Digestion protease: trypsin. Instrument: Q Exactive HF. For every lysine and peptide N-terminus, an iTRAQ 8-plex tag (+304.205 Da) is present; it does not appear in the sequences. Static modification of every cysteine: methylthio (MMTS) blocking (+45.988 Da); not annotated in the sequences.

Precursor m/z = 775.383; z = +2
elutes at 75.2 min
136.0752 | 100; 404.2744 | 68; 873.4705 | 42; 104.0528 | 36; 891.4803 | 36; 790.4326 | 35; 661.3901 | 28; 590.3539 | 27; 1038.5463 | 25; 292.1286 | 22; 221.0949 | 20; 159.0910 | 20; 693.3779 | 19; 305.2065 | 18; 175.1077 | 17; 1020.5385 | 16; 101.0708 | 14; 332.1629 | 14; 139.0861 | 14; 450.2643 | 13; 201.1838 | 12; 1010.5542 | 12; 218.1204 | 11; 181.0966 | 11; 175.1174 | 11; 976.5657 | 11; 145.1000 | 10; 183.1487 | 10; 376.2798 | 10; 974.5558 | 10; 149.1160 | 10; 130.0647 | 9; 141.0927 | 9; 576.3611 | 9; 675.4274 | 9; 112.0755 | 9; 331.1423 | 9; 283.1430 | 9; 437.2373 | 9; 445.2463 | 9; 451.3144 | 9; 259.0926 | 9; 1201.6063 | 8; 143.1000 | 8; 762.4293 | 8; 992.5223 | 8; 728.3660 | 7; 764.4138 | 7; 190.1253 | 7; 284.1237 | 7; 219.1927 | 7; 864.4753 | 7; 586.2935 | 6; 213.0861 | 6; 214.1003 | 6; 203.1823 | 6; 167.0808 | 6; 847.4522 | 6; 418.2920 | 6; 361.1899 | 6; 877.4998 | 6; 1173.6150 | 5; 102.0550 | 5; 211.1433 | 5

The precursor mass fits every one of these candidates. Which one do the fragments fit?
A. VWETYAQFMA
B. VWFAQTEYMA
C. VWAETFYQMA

C; VWAETFYQMA. The number of matched b and y ions is 3 for A, 3 for B and 8 for C.

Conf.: 99%
What each peak is: 101.07 = imm Q, 102.06 = imm E, 104.05 = imm M, 136.08 = imm Y, 159.09 = imm W, 221.09 = y2, 292.13 = YQ internal, 331.14 = y3-H2O, 376.28 = a1, 404.27 = b1, 590.35 = b2, 661.39 = b3, 790.43 = b4, 873.47 = b5-H2O, 891.48 = b5, 1010.55 = a6, 1020.54 = b6-H2O, 1038.55 = b6, 1173.62 = a7, 1201.61 = b7